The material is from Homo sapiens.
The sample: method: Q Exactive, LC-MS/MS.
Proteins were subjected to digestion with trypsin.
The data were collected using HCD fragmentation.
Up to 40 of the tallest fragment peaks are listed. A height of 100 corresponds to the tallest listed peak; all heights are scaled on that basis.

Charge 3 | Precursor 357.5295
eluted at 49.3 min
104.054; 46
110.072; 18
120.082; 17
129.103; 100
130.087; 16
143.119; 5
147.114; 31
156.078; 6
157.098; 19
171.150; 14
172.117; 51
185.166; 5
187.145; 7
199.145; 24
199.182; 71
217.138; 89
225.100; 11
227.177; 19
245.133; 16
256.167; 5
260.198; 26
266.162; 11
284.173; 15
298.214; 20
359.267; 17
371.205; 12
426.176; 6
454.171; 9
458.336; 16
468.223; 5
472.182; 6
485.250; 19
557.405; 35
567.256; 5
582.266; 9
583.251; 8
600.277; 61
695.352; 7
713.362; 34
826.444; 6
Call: MILLN[Deamidated]NSHK
P(correct): 0.98
Modifications: deamidation on N5 | Chemical formula: C46H79N13O14S | Monoisotopic mass: 1069.5590 Da | Taxon: Homo sapiens | Precursor neutral mass: 1069.567 Da | Order not shown by the fragments: M1-I2
What each peak is:
147.114  y1
284.173  y2
371.205  y3
485.250  y4
600.277  y5
713.362  y6
826.444  y7
245.133  b2
129.103  y1-H2O
130.087  y1-NH3
266.162  y2-H2O
468.223  y4-NH3
582.266  y5-H2O
583.251  y5-NH3
695.352  y6-H2O
217.138  a2
199.182  internal IL-CO
225.100  internal SH
227.177  internal IL
454.171  internal N[Deamidated]NSH
104.054  immonium M
110.072  immonium H